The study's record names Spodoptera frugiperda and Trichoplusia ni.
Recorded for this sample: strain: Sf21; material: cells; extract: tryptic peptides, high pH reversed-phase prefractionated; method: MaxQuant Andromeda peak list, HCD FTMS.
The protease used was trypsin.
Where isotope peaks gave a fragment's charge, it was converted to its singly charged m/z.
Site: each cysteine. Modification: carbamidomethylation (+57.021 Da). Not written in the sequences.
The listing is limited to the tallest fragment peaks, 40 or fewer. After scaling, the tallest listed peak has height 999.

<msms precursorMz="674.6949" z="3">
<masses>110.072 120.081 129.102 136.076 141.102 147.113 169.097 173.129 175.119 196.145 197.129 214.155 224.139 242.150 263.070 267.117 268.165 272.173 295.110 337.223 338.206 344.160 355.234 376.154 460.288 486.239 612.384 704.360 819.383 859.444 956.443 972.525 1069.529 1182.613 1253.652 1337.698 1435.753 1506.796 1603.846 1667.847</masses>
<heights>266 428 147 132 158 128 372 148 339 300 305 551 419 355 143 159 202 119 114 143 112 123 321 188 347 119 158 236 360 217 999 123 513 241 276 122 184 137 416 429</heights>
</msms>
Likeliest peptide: QLLPAVM[+15.9949]ALLHDEDVSVR, probability 99%
PTMs: oxidation on M7; Formula: C88H148N24O28S; Calculated monoisotopic mass: 2021.0616 Da; Mass error: +0.6 ppm; Matched intensity: 71%; Backbone bonds with an ion: 10 of 17; Residues whose order the peaks leave open: Q1-L2, P4-M7, E13-D14, V15-V17
Identified fragments: 110.072 -> imm(H); 141.102 -> internal PA-CO; 169.097 -> internal PA; 175.119 -> y(1); 214.155 -> a(2); 224.139 -> b(2)-H2O; 242.150 -> b(2); 268.165 -> internal PAV; 337.223 -> b(3)-H2O; 338.206 -> b(3)-NH3; 355.234 -> b(3); 460.288 -> y(4); 486.239 -> internal PAVM[+15.9949]A; 704.360 -> y(6); 819.383 -> y(7); 956.443 -> y(8); 1069.529 -> y(9); 1182.613 -> y(10); 1253.652 -> y(11); 1435.753 -> y(13)-CH4SO; 1506.796 -> y(14)-CH4SO; 1603.846 -> y(15)-CH4SO; 1667.847 -> y(15)